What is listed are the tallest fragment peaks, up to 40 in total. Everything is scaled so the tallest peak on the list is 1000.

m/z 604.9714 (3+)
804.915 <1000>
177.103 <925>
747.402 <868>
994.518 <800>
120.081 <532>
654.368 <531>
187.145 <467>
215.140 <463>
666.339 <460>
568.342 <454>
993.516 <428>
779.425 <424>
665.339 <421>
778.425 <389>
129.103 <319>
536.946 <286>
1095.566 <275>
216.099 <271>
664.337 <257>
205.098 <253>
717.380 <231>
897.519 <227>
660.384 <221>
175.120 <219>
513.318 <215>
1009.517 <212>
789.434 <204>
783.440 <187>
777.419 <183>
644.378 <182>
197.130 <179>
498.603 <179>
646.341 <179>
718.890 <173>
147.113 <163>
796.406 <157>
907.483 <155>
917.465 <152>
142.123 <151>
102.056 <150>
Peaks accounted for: 175.120 -> y1 +R, 568.342 -> y9^2+, 654.368 -> y11^2+ +GD, 718.890 -> y12^2+ +E, 747.402 -> y13^2+ +G, 498.603 -> y13^3+, 804.915 -> y14^2+ +N(+0.98), 536.946 -> y14^3+, 205.098 -> b2 +GF, 796.406 -> y14-NH3^2+, 177.103 -> a2, 102.056 -> imm(E), 120.081 -> imm(F)
Possible peptides:
* GFN(+0.98)GEGDKYLGVPFRR - fairly high, 90%
Mods: deamidation on N3
Molecular formula: C82H121N23O24
Mass error: -1.7 ppm
Share of listed intensity explained: 42%
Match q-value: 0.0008
Species: Acididesulfobacillus acetoxydans
Neutral mass: 1811.892 Da

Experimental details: The sample was taken from Acididesulfobacillus acetoxydans. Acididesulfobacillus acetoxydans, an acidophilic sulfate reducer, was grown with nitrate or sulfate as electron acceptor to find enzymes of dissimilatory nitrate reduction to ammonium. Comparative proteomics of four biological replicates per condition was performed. Recorded for this sample: strain: DSM 29876; material: cells; medium: anoxic basal medium with glycerol and yeast extract; time: mid-exponential phase; treatment: nitrate as electron acceptor (20 mM nitrate). Proteolysis: trypsin. Instrument: Orbitrap Exploris 480; fragmentation: HCD.